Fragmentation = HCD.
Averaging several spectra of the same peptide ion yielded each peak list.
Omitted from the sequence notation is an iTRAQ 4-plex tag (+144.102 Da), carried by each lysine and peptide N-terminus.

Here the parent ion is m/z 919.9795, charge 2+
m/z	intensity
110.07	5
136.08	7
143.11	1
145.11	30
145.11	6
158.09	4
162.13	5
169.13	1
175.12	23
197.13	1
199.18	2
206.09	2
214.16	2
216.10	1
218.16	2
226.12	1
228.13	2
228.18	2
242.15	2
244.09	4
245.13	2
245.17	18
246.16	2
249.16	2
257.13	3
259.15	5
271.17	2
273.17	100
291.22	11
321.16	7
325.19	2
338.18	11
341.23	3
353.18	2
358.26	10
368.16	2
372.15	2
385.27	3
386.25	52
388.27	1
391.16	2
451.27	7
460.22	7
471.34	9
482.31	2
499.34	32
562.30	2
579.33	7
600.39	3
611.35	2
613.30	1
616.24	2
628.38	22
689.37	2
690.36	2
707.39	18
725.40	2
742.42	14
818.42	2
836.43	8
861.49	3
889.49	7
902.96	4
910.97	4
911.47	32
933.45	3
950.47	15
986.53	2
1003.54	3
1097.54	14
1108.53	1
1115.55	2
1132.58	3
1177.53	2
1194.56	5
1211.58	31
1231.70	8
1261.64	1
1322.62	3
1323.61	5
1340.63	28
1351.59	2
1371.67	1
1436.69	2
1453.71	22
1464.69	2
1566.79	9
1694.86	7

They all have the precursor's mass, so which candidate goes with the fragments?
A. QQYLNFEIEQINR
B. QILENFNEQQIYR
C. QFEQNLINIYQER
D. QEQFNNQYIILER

It's B: QILENFNEQQIYR. How many b and y ions does each candidate match? 3 for A, 20 for B, 3 for C and 3 for D.

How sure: very strong
Peaks accounted for: Imm-Y at 136.08, tag ion at 145.11, y1-NH3 at 158.09, y1 at 175.12, int(QI-CO) at 214.16, int(EN-CO) at 216.10, int(QI) at 242.15, int(EN) at 244.09, a1 at 245.17, int(QQ) at 257.13, b1 at 273.17, y2-NH3 at 321.16, y2 at 338.18, a2 at 358.26, int(NEQ) at 372.15, b2 at 386.25, int(ENF) at 391.16, y3 at 451.27, a3 at 471.34, b3-NH3 at 482.31, b3 at 499.34, y4-NH3 at 562.30, y4 at 579.33, a4 at 600.39, b4-NH3 at 611.35, b4 at 628.38, y5-NH3 at 690.36, y5 at 707.39, b5-NH3 at 725.40, b5 at 742.42, y6-H2O at 818.42, y6 at 836.43, a6 at 861.49, b6 at 889.49, prec-H2O²⁺ at 910.97, prec-NH3²⁺ at 911.47, y7-NH3 at 933.45, y7 at 950.47, b7 at 1003.54, y8 at 1097.54, b8-NH3 at 1115.55, b8 at 1132.58, y9-NH3 at 1194.56, y9 at 1211.58, y10-H2O at 1322.62, y10-NH3 at 1323.61, y10 at 1340.63, b10-NH3 at 1371.67, y11-NH3 at 1436.69, y11 at 1453.71, y12 at 1566.79